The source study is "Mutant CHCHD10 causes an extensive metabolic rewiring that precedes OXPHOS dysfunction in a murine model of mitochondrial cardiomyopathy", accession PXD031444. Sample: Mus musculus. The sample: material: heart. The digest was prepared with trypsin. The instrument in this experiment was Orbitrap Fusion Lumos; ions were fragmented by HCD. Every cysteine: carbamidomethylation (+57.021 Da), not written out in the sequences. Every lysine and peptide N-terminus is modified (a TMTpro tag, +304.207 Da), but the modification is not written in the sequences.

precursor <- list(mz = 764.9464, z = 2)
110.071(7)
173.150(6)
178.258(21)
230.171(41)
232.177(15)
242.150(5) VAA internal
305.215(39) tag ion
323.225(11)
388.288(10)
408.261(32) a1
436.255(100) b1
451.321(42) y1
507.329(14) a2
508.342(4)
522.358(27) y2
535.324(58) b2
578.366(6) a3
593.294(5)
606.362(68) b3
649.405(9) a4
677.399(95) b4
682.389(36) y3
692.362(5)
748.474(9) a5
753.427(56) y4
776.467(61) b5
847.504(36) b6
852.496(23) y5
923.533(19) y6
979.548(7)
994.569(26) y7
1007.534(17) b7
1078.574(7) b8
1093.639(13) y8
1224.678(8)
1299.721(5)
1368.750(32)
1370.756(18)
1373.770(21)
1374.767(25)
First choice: MVAAVACAK
Posterior probability: 0.99
Modified residues: only the fixed ones; Precursor error: +1.3 ppm; Intensity explained: 77%; Bond coverage: 8 of 8; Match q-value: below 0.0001; Source protein: Methylcrotonoyl-CoA carboxylase beta chain, mitochondrial (Mccc2, Q3ULD5); Location: 425-433; Organism: Mus musculus; Measured neutral mass: 1527.878 Da; Order not shown by the fragments: none